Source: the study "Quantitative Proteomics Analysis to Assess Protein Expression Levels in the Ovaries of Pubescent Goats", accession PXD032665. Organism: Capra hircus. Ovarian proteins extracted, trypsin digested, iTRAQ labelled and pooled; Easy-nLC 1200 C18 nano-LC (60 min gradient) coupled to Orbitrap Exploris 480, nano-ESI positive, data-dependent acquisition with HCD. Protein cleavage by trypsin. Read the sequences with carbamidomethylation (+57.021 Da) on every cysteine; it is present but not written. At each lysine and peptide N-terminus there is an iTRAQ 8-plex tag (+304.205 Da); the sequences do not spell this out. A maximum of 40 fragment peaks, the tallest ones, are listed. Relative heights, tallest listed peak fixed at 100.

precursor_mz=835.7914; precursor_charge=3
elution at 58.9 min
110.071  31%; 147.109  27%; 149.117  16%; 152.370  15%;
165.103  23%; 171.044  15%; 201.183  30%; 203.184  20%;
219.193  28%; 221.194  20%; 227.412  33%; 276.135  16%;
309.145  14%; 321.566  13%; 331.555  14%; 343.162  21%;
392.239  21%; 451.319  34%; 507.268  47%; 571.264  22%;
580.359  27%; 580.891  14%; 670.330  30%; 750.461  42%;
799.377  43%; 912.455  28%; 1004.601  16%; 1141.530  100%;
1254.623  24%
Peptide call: SN(deam)YELNDILFQLGIEK, high, 98%
Modified residues: deamidation on N2
Theoretical neutral mass: 2504.3624 Da
Precursor mass error: -4.0 ppm
Explained intensity: 55%
Cleavages seen: 10 of 15
Protein: Serpin domain-containing protein (LOC102174166, A0A452EWZ3)
Protein positions: 401-416
Fragment assignments:
276.135,internal FQ
343.162,internal LND
392.239,b1
451.319,y1
507.268,b2
580.359,y2
670.330,b3
750.461,y4
799.377,b4
912.455,b5
1141.530,b7
1254.623,b8